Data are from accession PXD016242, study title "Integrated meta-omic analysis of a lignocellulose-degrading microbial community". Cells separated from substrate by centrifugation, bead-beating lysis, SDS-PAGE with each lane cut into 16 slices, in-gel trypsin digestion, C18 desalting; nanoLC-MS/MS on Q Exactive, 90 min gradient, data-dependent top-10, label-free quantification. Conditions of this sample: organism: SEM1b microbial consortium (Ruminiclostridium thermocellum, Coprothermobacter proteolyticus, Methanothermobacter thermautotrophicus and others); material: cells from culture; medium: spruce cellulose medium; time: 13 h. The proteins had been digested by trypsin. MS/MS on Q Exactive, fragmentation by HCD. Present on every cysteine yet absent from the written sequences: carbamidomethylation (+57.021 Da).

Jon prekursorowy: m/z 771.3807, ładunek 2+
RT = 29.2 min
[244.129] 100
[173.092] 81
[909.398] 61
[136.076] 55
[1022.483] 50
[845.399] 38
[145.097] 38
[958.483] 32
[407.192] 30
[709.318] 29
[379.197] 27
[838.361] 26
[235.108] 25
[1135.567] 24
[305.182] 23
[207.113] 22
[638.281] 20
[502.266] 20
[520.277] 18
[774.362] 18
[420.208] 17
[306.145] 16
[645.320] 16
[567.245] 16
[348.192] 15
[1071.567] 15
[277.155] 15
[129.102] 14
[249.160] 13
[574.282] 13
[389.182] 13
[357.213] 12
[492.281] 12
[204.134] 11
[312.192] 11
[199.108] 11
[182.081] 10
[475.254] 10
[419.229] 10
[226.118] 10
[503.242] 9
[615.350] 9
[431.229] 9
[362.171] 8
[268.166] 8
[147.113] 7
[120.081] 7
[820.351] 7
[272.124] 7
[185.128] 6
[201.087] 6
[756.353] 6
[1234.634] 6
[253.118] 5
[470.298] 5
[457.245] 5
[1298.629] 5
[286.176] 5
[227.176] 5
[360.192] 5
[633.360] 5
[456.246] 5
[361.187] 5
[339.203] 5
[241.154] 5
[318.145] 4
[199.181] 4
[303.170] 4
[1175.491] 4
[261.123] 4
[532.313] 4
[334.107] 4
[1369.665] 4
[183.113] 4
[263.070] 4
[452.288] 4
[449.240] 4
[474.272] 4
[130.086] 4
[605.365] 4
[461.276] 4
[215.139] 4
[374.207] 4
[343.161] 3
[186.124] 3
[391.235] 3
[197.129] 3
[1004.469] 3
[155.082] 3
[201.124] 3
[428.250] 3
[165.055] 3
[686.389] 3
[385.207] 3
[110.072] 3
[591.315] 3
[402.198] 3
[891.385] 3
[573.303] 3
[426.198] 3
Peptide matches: {"TAAYLLAEAAM[Oxidation]DTGK": "99%"}
Molecular formula: C66H108N16O24S; Backbone bonds with an ion: 13 of 14; Source protein: Pyruvate/ketoisovalerate oxidoreductases common subunit gamma (COPRO5265_1199, B5Y9R0)
Peaks accounted for: 129.102 [y1-18], 130.086 [y1-17], 136.076 [Imm-Y], 145.097 [a2], 147.113 [y1], 155.082 [b2-18], 173.092 [b2], 185.128 [internal LA], 186.124 [y2-18], 199.181 [internal LL-28], 201.087 [internal AE], 204.134 [y2], 207.113 [internal AY-28], 226.118 [b3-18], 227.176 [internal LL], 235.108 [internal AY], 244.129 [b3], 249.160 [internal YL-28], 263.070 [internal M[Oxidation]D], 272.124 [internal AEA], 277.155 [internal YL], 305.182 [y3], 306.145 [internal AAY], 334.107 [internal AM[Oxidation]D], 343.161 [internal AEAA], 348.192 [internal AYL], 379.197 [a4], 385.207 [internal LAEA], 389.182 [b4-18], 402.198 [y4-18], 407.192 [b4], 419.229 [internal AAYL], 420.208 [y4], 461.276 [internal AYLL], 492.281 [a5], 502.266 [b5-18], 520.277 [b5], 567.245 [y5], 574.282 [y6-64], 605.365 [a6], 615.350 [b6-18], 633.360 [b6], 638.281 [y6], 645.320 [y7-64], 686.389 [b7-18], 709.318 [y7], 774.362 [y8-64], 820.351 [y8-18], 838.361 [y8], 845.399 [y9-64], 891.385 [y9-18], 909.398 [y9], 958.483 [y10-64], 1004.469 [y10-18], 1022.483 [y10], 1071.567 [y11-64], 1135.567 [y11], 1234.634 [y12-64], 1298.629 [y12], 1369.665 [y13]